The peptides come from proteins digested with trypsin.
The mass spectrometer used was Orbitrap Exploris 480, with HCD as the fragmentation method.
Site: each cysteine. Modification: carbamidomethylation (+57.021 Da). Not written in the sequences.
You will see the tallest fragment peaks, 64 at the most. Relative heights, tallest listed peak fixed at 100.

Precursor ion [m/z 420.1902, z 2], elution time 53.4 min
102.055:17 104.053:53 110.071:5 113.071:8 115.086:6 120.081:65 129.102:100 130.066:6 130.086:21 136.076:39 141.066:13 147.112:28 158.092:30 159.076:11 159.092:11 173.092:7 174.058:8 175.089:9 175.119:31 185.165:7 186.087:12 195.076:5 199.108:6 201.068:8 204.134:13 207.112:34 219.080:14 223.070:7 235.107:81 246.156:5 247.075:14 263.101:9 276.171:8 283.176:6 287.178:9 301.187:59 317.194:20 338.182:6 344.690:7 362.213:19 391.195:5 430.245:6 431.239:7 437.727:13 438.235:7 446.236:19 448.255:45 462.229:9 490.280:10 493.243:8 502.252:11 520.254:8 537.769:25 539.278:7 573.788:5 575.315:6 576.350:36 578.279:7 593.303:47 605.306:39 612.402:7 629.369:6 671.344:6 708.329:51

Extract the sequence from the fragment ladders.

Precursor record: m/z 420.1902 | charge 2+ | neutral mass 838.366 Da.

y series | from C-terminus | start H2O + H+ (19.018):
y1 175.119: +156.101 = R
y2 246.156: +71.037 = A
y3 317.194: +71.038 = A
y4 446.236: +129.042 = E
y5 593.303: +147.067 = F
y6 708.329: +115.026 = D
End of the y ladder to MH+: 131.04 = M

The matching sequence is MDFEAAR, which has a calculated mass of 838.364 Da.

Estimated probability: 99%
Assignments: 175.119 -> y1, 246.156 -> y2, 317.194 -> y3, 446.236 -> y4, 593.303 -> y5, 708.329 -> y6, 247.075 -> b2, 158.092 -> y1-NH3, 219.080 -> a2, 102.055 -> imm. E, 104.053 -> imm. M, 120.081 -> imm. F